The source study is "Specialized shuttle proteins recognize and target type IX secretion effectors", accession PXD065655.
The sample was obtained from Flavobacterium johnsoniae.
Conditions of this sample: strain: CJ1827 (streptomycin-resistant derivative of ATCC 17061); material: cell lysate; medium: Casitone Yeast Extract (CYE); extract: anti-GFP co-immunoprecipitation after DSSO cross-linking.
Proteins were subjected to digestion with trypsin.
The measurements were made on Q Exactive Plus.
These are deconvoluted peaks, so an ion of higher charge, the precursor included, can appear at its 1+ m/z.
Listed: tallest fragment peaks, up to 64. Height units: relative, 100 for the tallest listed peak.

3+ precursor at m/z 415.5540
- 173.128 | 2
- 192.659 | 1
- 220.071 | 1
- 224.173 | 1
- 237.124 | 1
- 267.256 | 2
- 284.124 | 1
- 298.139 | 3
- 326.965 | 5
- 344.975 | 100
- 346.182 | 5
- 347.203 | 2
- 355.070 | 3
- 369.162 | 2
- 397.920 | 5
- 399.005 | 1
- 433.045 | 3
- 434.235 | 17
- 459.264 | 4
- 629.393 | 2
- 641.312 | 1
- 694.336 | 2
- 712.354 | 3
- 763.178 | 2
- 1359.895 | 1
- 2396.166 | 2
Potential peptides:
1. TPEALEAVSTAR [0.90]
Modifications: none
Calculated monoisotopic mass: 1243.6408 Da
Precursor mass error: -0.5 ppm
Matched intensity: 14%
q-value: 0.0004
Measured neutral mass: 1243.640 Da
Order not fixed by the main ion series: T1-E6, T10-R12
Labelled peaks:
y3	347.203
y4	434.235
b6	641.312
b7-H2O	694.336
b7	712.354